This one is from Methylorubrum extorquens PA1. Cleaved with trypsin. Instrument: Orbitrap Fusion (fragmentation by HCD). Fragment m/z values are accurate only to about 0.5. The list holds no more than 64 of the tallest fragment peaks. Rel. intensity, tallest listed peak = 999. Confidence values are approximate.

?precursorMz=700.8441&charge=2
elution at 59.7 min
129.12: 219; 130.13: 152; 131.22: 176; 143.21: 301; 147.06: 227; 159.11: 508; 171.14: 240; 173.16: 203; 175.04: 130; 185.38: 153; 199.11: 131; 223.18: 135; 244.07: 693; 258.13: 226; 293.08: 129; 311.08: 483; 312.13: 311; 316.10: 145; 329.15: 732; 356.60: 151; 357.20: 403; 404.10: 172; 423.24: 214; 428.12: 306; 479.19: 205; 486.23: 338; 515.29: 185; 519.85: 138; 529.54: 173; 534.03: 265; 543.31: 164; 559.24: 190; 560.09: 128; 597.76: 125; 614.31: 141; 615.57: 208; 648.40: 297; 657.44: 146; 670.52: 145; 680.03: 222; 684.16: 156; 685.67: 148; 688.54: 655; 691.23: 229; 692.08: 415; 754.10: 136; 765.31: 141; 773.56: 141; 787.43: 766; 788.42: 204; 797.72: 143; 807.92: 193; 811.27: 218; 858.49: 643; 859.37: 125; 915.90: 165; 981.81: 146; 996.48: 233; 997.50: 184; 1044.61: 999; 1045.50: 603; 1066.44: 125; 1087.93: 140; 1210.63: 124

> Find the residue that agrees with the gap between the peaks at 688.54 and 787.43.
The interval measures 98.89 and matches valine (V), residue mass 99.07.

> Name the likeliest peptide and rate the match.
1. ADGIWAVETEGPR (0.99)

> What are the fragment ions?
175.04 y1; 244.07 b3; 329.15 y3; 357.20 b4; 515.29 a5; 543.31 b5; 559.24 y5; 614.31 b6; 688.54 y6; 692.08 p-H2O++; 787.43 y7; 788.42 y7 iso1; 858.49 y8; 859.37 y8 iso1; 1044.61 y9; 1045.50 y9 iso1

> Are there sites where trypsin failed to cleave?
Zero.